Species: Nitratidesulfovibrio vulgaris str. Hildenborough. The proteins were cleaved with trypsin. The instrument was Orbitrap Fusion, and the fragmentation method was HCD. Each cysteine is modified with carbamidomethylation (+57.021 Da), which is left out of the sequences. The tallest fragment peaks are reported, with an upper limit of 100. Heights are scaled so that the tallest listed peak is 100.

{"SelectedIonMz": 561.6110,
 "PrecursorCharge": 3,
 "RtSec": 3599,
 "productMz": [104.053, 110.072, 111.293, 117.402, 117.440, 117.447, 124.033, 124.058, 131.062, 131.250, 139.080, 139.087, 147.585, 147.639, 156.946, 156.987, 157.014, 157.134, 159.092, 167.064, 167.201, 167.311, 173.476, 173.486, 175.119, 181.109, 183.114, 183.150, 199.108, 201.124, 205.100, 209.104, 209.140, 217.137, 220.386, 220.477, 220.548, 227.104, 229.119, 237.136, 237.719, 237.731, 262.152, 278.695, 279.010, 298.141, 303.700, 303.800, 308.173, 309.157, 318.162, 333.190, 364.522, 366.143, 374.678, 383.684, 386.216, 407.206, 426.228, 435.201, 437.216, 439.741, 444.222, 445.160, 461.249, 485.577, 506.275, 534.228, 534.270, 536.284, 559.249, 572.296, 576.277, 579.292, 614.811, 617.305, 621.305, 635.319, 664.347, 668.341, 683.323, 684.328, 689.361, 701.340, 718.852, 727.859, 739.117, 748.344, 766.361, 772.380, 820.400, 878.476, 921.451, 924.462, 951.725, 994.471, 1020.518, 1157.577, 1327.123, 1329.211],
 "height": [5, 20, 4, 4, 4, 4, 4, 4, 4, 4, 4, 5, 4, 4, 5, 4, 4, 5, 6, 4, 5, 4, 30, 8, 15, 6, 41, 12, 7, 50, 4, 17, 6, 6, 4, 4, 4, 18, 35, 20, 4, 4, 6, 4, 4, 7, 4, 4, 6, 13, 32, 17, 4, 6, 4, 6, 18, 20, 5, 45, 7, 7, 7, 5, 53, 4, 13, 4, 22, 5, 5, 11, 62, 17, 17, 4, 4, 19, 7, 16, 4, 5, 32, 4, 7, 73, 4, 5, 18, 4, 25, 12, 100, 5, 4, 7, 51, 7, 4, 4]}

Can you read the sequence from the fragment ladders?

A precursor at m/z 561.6110 with charge 3+ means a neutral mass of 1681.811 Da.

Beginning at water plus a proton (19.018), read the y ions from the C-terminus:
y1 175.119: +156.101 = R
y2 262.152: +87.033 = S
y3 333.190: +71.038 = A
y4 461.249: +128.059 = Q
y5 576.277: +115.028 = D
y6 689.361: +113.084 = L/I
y7 820.400: +131.039 = M
y8 921.451: +101.051 = T
y9 1020.518: +99.067 = V
y10 1157.577: +137.059 = H
From the last y ion to the whole peptide (MH+): 525.24 = unidentified residues

We read the b series from the N-terminus, starting from a proton (1.007):
b2 229.119: +228.112 = a gap (could be D + L/I, or E + V, or M + P, in either order)
b? 994.471: +765.352 = unidentified residues

Given the precursor mass, the b ion at 229.119 and the y ion at 1157.577 break bonds that are 297.13 apart: unidentified residues

The steps fix {228.112}{297.13}HVTMLDQASR, where a mass stands for residues that they leave open. L stands for leucine or isoleucine, which have the same mass.

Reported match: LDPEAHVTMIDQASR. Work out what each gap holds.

LD accounts for the 228.112 gap (calc. 228.111).
PEA accounts for the 297.13 gap (calc. 297.132).
The peptide's calculated mass is 1681.809 Da.

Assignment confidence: confident
Fragment matches: 104.053 (immonium M); 110.072 (immonium H); 175.119 (y1); 181.109 (int(AH-CO)); 199.108 (int(PE-CO)); 201.124 (a2); 209.104 (int(AH)); 209.140 (int(HV-CO)); 227.104 (int(PE)); 229.119 (b2); 237.136 (int(HV)); 262.152 (y2); 298.141 (int(PEA)); 308.173 (int(AHV)); 333.190 (y3); 435.201 (int(PEAH)); 437.216 (int(EAHV)); 444.222 (y4-NH3); 461.249 (y4); 485.577 (y13+++); 534.270 (int(PEAHV)); 559.249 (y5-NH3); 576.277 (y5); 579.292 (y10++); 614.811 (y11++); 635.319 (int(PEAHVT)); 689.361 (y6); 718.852 (y13-H2O++); 727.859 (y13++); 820.400 (y7); 921.451 (y8); 994.471 (b9); 1020.518 (y9); 1157.577 (y10)